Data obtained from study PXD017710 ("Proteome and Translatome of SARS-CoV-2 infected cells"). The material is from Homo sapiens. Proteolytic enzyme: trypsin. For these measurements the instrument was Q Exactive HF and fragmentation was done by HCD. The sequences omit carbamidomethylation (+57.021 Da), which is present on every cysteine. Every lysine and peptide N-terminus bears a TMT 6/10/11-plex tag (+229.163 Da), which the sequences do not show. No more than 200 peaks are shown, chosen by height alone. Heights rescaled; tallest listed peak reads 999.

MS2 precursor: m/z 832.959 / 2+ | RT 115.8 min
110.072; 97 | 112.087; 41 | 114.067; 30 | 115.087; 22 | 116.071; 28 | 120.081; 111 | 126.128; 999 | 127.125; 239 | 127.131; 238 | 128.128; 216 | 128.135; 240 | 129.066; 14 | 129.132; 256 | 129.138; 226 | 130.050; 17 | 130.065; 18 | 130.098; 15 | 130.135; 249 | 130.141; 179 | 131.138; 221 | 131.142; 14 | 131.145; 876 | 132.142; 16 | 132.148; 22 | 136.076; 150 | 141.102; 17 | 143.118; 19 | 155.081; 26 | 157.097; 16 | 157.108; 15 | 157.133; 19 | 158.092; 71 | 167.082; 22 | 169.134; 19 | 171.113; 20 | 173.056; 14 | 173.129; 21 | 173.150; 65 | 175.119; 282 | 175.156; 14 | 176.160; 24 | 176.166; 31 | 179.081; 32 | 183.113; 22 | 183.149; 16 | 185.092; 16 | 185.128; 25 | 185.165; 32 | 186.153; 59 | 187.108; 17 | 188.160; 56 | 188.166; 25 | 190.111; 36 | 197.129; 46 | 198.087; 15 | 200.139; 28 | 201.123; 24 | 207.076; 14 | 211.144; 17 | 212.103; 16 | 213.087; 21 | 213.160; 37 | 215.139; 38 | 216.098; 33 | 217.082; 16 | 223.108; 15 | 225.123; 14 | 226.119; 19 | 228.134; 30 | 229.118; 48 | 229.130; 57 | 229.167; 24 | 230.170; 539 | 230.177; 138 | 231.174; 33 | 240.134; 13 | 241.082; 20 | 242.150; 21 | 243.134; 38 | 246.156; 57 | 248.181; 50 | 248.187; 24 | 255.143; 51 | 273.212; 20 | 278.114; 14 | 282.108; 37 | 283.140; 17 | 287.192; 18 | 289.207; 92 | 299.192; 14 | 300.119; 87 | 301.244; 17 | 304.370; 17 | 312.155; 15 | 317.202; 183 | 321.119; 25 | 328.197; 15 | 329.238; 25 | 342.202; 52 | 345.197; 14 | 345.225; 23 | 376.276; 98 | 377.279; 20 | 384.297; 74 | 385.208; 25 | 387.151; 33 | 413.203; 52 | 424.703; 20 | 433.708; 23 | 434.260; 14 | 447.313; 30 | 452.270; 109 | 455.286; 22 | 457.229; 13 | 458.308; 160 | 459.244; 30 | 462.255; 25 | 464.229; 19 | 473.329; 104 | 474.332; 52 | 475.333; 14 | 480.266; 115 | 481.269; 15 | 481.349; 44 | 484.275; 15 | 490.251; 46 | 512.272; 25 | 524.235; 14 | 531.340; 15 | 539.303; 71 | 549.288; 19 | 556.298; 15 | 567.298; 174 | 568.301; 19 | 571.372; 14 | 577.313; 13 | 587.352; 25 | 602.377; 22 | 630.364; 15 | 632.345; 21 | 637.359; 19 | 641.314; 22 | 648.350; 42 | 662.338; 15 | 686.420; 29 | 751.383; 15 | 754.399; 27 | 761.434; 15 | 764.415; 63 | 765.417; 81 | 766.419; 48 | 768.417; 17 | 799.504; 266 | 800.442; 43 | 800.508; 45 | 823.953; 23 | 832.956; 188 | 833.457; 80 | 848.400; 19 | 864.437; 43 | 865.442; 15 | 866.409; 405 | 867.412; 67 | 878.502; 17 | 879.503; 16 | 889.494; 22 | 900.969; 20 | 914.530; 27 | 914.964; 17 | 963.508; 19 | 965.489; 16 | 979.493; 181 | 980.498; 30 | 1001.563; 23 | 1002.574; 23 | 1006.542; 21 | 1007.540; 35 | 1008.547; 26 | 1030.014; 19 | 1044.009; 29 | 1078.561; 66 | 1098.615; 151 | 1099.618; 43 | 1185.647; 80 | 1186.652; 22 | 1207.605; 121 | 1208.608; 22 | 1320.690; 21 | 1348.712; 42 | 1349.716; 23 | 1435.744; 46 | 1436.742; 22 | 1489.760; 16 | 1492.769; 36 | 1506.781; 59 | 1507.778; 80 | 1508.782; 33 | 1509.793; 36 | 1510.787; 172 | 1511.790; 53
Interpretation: SYSPSDLVELVAR
P(correct): 0.99
Mods: only the fixed ones | Matched intensity: 71% | Bonds covered: 12 of 12 | From protein: Elongator complex protein 3 (ELP3, Q9H9T3) | Location: 339-351 | Protein's organism: Homo sapiens | Precursor neutral mass: 1663.903 Da
Peak annotations:
112.087	R-NH3 immonium
126.128	tag reporter
127.125	tag reporter
127.131	tag reporter
128.128	tag reporter
128.135	tag reporter
129.132	tag reporter
129.138	tag reporter
130.135	tag reporter
130.141	tag reporter
131.138	tag reporter
131.142	tag reporter
131.145	tag reporter
132.142	tag reporter isotope
132.148	tag reporter isotope
136.076	Y immonium
143.118	internal-VA-CO
157.097	internal-SP-CO
157.108	y1-H2O+
158.092	y1-NH3+
167.082	internal-SP-H2O
171.113	internal-VA
175.119	y1+
185.092	internal-SP
185.165	internal-LV-CO
201.123	internal-DL-CO
213.160	internal-LV
215.139	internal-EL-CO
225.123	internal-EL-H2O
229.118	internal-DL
229.130	y2-NH3+
230.170	intact tag
231.174	intact tag isotope
243.134	internal-EL
246.156	y2+
282.108	internal-PSD-H2O
289.207	a1+
300.119	internal-PSD
317.202	b1+
328.197	y3-NH3+
342.202	internal-LVE
345.225	y3+
387.151	internal-SPSD
413.203	internal-PSDL
452.270	a2+
455.286	internal-LVEL
457.229	internal-DLVE
458.308	y4+
462.255	b2-H2O+
480.266	b2+
481.269	b2+ isotope
512.272	internal-PSDLV
539.303	a3+
549.288	b3-H2O+
567.298	b3+
568.301	b3+ isotope
587.352	y5+
641.314	internal-PSDLVE
686.420	y6+
751.383	b5+
799.504	y7+
800.508	y7+ isotope
823.953	parent-H2O++
832.956	parent++
833.457	parent++ isotope
848.400	b6-H2O+
866.409	b6+
867.412	b6+ isotope
914.530	y8+
979.493	b7+
980.498	b7+ isotope
1001.563	y9+
1002.574	y9+ isotope
1078.561	b8+
1098.615	y10+
1099.618	y10+ isotope
1185.647	y11+
1186.652	y11+ isotope
1207.605	b9+
1208.608	b9+ isotope
1320.690	b10+
1348.712	y12+
1349.716	y12+ isotope